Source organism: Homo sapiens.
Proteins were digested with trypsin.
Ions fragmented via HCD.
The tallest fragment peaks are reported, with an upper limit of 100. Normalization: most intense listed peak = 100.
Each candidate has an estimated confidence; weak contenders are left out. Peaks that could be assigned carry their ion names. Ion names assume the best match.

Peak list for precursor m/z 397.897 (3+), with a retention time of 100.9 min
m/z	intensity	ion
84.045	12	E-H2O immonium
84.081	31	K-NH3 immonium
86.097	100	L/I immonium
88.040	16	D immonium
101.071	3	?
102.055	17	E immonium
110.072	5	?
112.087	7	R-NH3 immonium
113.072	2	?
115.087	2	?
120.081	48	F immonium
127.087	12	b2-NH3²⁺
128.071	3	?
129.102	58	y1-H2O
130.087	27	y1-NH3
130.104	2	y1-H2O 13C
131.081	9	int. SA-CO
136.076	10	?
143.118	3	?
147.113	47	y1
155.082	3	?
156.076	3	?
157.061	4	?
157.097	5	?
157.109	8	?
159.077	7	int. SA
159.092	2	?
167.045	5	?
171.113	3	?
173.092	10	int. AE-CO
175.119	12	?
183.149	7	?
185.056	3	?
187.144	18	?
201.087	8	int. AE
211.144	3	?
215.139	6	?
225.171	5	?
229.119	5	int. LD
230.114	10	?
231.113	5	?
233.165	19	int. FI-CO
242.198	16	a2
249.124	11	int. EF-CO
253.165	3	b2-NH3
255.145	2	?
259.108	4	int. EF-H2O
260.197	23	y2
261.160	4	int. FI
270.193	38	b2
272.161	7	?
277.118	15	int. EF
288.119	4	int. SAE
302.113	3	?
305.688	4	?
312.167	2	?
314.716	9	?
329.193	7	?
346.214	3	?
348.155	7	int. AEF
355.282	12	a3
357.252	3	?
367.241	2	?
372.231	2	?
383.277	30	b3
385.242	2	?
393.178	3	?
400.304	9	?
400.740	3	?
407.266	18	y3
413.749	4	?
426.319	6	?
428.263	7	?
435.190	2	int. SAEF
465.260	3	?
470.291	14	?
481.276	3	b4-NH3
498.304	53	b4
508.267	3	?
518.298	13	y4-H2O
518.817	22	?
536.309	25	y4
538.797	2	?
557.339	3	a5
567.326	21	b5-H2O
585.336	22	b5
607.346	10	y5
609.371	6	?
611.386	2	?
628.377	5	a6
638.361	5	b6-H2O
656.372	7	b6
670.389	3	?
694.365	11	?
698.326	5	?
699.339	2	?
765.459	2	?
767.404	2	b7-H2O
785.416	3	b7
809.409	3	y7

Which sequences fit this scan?
* RILDSAEFIK [99%]
Probable co-eluting peptide: GVPIRLEVGPR, charge 3, m/z 398.24; its peaks: b2 157.10, y1 175.12, y3 329.19, y4 428.26, y6 670.39, b7 765.46